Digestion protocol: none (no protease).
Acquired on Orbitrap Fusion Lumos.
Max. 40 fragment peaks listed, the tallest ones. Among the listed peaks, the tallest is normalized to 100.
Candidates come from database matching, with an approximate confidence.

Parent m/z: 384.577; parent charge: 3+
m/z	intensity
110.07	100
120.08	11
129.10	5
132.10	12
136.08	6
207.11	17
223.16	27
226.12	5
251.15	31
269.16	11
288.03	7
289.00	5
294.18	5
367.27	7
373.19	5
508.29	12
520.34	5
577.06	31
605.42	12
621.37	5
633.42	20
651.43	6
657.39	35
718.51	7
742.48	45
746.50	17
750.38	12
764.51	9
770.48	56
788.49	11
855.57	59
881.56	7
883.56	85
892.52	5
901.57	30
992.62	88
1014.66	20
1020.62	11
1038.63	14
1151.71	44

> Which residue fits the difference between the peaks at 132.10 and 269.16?
The gap is 137.06, which matches histidine (H), residue mass 137.06.

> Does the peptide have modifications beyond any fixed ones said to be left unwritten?
Modifications to report: none.

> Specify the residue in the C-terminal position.
Leucine or isoleucine [L/I].

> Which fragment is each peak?
132.10 (y1 +L) | 269.16 (y2 +H) | 651.43 (y5 +RIL) | 764.51 (y6 +L) | 901.57 (y7 +H) | 1014.66 (y8 +L) | 251.15 (b2 +HL) | 657.39 (b5 +HLR) | 770.48 (b6 +I) | 883.56 (b7 +L) | 1020.62 (b8 +H) | 223.16 (a2) | 742.48 (a6) | 855.57 (a7) | 992.62 (a8) | 1151.71 (prec) | 520.34 (int. LHLR) | 110.07 (imm(H))

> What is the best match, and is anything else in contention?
{"HLHLRILHL": "confident"}

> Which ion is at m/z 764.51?
Ion: y6. m/z: 764.51. Corresponds to the last 6 residues (LRILHL), charge 1+.